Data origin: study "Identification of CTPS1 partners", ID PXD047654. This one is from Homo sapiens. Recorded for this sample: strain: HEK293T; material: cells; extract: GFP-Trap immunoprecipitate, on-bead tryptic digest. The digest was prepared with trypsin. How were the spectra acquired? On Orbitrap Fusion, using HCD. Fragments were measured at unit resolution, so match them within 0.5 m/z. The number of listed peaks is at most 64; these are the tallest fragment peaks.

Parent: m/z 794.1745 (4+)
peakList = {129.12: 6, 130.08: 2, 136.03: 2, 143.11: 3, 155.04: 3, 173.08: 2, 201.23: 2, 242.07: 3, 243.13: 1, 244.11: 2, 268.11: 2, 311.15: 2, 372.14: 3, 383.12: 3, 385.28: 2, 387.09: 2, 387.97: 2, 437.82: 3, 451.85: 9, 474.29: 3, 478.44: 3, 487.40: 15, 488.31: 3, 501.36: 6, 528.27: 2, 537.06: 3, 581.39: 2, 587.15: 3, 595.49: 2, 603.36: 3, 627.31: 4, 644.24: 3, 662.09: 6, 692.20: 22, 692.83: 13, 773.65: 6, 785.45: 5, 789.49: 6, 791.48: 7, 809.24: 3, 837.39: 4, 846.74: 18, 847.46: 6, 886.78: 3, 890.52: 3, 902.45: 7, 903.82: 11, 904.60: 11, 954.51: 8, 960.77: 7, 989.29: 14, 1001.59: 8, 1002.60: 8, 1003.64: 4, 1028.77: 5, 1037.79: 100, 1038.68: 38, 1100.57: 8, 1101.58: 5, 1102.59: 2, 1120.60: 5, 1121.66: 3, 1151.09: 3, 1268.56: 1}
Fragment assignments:
201.23	b2
311.15	b3-18
385.28	y3
451.85	b8(2+)
501.36	b9(2+)
627.31	b6
692.20	y19(3+)
846.74	y15(2+)
902.45	b8
903.82	y16(2+)
954.51	y8
960.77	y17(2+)
989.29	y18(2+)
1001.59	b9
1037.79	y19(2+)
1100.57	b10
1101.58	b10 M+1
Top hit: VTQQGLKM[Oxidation]VVPGLDGAQIPRDPSQQELPR (fairly high, 90%)
Elemental formula: C136H229N41O44S
Theoretical neutral mass: 3172.6663 Da
Precursor mass error: +0.8 ppm
Cleavages seen: 11 of 28
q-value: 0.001
Protein: Fatty acid synthase (FASN, P49327)
Protein positions: 1152-1180
Precursor neutral mass: 3172.669 Da
Order not fixed by the main ion series: V1-T2, Q3-L6, K7-M8, G15-D21, P22-E26, L27-R29